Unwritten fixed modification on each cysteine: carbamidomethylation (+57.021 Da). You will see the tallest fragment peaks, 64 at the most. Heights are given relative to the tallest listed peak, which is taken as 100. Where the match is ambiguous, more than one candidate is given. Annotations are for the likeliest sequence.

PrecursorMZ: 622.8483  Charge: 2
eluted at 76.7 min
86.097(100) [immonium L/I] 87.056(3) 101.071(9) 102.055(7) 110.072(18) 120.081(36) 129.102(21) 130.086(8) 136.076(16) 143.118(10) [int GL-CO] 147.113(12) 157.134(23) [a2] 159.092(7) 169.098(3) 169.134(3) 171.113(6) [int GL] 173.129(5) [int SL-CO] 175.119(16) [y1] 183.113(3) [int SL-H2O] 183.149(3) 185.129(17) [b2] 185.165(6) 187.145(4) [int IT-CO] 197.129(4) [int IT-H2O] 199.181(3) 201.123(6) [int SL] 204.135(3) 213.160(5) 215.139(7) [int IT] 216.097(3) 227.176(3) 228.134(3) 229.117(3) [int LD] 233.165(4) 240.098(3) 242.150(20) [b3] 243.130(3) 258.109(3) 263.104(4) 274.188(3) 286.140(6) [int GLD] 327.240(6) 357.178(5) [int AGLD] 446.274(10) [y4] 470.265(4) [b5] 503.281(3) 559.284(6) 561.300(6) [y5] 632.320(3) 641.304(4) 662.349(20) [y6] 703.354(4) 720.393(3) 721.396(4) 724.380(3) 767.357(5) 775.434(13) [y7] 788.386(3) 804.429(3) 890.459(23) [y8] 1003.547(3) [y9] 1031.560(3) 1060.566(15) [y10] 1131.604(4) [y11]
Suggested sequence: LAGLDITDASLR, 99%
Mods: none
Monoisotopic mass: 1243.6772 Da
Matched intensity: 58%
Backbone bonds with an ion: 9 of 11
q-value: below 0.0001
From protein: Lysine-specific demethylase 2B (KDM2B, Q8NHM5)
Residues: 1220-1231
Organism: Homo sapiens
Precursor neutral mass: 1243.682 Da
Order not fixed by the main ion series: A9-L11

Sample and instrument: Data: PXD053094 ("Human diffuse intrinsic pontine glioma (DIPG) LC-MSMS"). The sample derives from Homo sapiens. Protease: trypsin. Fragment spectra were generated by HCD and measured on Q Exactive HF.